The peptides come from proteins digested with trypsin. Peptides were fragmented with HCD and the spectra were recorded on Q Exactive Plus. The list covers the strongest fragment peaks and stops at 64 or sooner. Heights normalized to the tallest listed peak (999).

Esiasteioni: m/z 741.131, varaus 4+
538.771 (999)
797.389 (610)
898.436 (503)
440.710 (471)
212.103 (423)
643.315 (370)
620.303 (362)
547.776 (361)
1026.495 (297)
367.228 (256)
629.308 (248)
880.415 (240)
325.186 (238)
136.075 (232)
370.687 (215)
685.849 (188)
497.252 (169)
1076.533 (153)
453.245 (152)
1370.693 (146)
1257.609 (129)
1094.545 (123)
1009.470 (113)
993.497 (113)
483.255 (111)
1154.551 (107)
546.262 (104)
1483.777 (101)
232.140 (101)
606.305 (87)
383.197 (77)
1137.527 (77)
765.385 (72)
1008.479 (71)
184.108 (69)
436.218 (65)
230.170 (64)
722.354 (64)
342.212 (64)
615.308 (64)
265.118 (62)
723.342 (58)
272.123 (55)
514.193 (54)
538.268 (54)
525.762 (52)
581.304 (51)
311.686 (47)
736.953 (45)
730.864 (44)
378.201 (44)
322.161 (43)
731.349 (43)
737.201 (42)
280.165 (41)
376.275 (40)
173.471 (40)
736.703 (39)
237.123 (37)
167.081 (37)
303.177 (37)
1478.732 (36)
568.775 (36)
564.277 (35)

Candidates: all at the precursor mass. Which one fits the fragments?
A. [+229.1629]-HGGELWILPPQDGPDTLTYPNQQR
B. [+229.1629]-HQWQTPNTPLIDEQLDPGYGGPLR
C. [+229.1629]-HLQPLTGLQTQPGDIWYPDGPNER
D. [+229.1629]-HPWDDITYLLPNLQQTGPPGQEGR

Answer: D

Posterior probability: 0.99
Assigned peaks:
232.140  y2
546.262  y5
643.315  y6
322.161  y6^2
370.687  y7^2
797.389  y8
898.436  y9
1026.495  y10
1154.551  y11
1478.732  y14
367.228  b1
765.385  b4
383.197  b4^2
880.415  b5
440.710  b5^2
993.497  b6
497.252  b6^2
1094.545  b7
547.776  b7^2
1257.609  b8
629.308  b8^2
1370.693  b9
685.849  b9^2
1483.777  b10
722.354  y7-18
723.342  y7-17
1008.479  y10-18
1009.470  y10-17
1137.527  y11-17
568.775  y11-18^2
730.864  y14-18^2
731.349  y14-17^2
1076.533  b7-18
538.771  b7-18^2
620.303  b8-18^2
184.108  internal PN-28
212.103  internal PN
237.123  internal TY-28
265.118  internal TY
325.186  internal LPN
378.201  internal ITY
453.245  internal PNLQ
514.193  internal PWDD
581.304  internal PNLQQ
136.075  Imm-Y
230.170  cleaved tag